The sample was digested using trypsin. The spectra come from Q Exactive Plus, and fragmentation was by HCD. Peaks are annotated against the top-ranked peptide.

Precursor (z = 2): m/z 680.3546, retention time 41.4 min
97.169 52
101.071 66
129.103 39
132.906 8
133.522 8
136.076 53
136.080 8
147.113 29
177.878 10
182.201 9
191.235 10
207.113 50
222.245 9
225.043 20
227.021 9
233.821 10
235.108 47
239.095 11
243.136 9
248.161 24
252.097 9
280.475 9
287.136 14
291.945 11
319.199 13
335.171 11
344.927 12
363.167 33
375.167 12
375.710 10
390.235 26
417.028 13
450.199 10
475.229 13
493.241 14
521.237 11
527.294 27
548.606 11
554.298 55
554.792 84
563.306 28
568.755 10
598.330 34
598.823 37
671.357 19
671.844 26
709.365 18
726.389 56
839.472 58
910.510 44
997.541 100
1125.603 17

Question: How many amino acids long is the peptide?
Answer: Its length is 13 residues.

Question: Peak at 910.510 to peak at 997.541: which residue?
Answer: The observed gap, 87.031, agrees with the residue mass of serine (S), 87.032.

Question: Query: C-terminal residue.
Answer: Lysine, symbol K.

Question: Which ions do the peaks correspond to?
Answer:
y1 +K	147.113
y2 +T	248.161
y3 +A	319.199
y4 +A	390.235
y5 +H	527.294
y6 +A	598.330
y7 +Q	726.389
y8 +I	839.472
y9 +A	910.510
y10 +S	997.541
y11 +Q	1125.603
y11(2+)	563.306
y12(2+) +A	598.823
b2 +YA	235.108
b3 +Q	363.167
b4 +S	450.199
b5 +A	521.237
y1-H2O	129.103
y7-NH3	709.365
y11-H2O(2+)	554.298
y11-NH3(2+)	554.792
a2	207.113
a3	335.171
a5	493.241
precursor-NH3(2+)	671.844
AQS internal	287.136
Q immonium	101.071
Y immonium	136.076

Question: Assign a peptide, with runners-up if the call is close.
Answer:
1) YAQSAIQAHAATK	confident, 99%